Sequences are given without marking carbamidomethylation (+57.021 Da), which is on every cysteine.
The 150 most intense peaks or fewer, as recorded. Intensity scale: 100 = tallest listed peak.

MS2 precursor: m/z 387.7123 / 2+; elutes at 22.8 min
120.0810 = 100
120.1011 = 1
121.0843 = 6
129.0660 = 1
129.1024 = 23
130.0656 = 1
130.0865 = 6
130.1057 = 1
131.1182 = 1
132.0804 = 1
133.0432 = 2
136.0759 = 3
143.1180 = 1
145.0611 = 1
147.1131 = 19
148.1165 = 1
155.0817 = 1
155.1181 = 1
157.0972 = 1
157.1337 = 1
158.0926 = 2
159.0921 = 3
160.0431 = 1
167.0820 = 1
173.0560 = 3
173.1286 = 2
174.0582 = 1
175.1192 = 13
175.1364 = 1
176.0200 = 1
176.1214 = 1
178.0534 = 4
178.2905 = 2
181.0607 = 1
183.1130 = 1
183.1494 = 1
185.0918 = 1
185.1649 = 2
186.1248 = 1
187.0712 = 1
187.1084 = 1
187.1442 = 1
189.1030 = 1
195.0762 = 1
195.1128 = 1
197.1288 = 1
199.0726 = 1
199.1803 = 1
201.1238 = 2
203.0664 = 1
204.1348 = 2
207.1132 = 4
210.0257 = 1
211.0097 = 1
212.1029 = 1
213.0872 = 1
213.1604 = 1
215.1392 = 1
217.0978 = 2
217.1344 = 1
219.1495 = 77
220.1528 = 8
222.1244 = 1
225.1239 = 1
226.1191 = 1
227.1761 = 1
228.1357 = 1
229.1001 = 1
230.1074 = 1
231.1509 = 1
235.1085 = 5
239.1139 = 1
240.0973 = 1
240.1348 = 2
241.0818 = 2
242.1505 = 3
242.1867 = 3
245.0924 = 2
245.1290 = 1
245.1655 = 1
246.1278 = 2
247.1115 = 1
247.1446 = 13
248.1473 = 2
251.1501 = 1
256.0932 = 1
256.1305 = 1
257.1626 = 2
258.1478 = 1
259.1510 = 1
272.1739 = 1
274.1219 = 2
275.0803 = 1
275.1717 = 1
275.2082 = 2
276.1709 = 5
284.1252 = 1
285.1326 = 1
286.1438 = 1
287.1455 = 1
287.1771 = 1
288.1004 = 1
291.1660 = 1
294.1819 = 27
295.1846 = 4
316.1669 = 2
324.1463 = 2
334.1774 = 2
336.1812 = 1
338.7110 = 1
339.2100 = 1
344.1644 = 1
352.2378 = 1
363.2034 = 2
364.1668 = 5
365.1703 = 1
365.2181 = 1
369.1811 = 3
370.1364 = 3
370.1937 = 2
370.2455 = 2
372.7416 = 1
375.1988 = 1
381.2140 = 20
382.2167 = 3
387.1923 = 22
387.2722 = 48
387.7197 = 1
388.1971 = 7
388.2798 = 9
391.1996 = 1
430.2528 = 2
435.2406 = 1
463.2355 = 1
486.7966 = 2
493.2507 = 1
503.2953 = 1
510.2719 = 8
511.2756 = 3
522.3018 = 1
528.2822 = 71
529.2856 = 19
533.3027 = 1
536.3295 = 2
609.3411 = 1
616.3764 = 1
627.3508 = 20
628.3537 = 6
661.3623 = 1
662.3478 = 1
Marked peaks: none made
Rank 1: no reliable match
Precursor neutral mass: 773.410 Da

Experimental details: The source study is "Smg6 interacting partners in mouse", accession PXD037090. Origin (species): Mus musculus. Conditions of this sample: material: chromatoid body from testis; genotype: control (Smg6 floxed, Ngn3-Cre negative); extract: DDX4 immunoprecipitation (chromatoid body isolation). Enzymatic digestion was performed using trypsin. Instrument and fragmentation method: LTQ Orbitrap Elite, HCD.